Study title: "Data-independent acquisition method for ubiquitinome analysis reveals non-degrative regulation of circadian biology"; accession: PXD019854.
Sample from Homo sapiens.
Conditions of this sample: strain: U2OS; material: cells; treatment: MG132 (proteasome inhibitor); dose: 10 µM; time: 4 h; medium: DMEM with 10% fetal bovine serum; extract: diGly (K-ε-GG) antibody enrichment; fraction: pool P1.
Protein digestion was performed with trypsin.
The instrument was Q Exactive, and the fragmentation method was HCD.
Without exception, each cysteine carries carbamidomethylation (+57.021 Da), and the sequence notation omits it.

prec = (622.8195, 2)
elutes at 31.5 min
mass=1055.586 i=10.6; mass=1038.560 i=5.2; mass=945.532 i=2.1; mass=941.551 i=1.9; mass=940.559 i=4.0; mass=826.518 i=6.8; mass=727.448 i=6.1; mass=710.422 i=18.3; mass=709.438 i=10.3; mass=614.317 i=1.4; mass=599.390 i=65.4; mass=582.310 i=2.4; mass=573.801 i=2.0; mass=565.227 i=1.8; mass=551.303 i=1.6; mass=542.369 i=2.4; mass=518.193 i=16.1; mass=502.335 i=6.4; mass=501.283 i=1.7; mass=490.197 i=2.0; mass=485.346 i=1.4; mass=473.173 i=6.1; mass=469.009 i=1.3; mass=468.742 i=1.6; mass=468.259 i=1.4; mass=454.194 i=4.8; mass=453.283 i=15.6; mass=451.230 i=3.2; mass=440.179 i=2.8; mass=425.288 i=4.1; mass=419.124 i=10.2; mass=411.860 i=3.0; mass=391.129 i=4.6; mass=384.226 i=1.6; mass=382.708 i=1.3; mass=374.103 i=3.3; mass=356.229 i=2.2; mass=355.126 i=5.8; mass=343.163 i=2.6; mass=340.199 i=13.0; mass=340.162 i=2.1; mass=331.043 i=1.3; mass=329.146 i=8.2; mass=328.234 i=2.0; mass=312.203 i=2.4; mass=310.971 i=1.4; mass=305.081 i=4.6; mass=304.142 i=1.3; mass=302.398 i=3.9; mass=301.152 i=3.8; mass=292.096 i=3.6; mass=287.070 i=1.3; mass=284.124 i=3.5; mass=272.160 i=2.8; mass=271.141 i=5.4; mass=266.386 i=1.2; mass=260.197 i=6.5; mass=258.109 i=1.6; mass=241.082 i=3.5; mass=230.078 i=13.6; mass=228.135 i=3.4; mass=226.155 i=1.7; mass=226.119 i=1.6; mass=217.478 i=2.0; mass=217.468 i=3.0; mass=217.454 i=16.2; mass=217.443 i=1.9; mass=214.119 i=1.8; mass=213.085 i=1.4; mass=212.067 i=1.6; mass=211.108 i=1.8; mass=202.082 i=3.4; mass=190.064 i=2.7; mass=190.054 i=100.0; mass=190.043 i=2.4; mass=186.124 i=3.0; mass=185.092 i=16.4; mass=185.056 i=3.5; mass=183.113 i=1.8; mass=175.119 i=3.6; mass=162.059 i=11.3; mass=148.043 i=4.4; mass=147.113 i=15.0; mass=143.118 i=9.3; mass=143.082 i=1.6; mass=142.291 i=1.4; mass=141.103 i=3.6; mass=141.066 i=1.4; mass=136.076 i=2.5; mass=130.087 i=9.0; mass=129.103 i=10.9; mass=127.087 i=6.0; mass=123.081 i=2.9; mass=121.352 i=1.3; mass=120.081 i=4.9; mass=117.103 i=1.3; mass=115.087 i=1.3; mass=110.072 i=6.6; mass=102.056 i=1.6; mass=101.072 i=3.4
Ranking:
#1 [Acetyl]-M[Oxidation]DNVQPK[GG]IK - 0.99
Mods: acetylation on the N-terminus, oxidation on M1 and a diglycine remnant of ubiquitin on K7
Chemical formula: C52H89N15O18S
Calculated mass: 1243.6231 Da
Explained intensity: 67%
Backbone bonds with an ion: 8 of 8
Protein's organism: Homo sapiens
Order not shown by the fragments: none
Matched peaks:
b(1): 190.054
y(4): 599.390
y(5)-NH3: 710.422
b(4): 518.193
internal PK[GG]I: 453.283
y(1): 147.113
internal DN: 230.078
internal PK[GG]: 340.199
a(1): 162.059
y(1)-H2O: 129.103
y(8): 1055.586
b(3): 419.124
y(1)-NH3: 130.087
internal DNV: 329.146
y(6): 826.518
y(2): 260.197
y(3): 502.335
y(5): 727.448
b(3)-CH4SO: 355.126
y(8)-NH3: 1038.560
b(4)-CH4SO: 454.194
a(3): 391.129
b(2): 305.081
y(7): 940.559
b(2)-CH4SO: 241.082
imm Q: 101.072
internal VQ: 228.135
internal DN-CO: 202.082
internal NV-CO: 186.124
internal PK[GG]-CO: 312.203
internal K[GG]I: 356.229
a(4): 490.197
internal K[GG]I-CO: 328.234
internal NV: 214.119
internal QP: 226.119
internal QPK[GG]: 468.259
b(2)-H2O: 287.070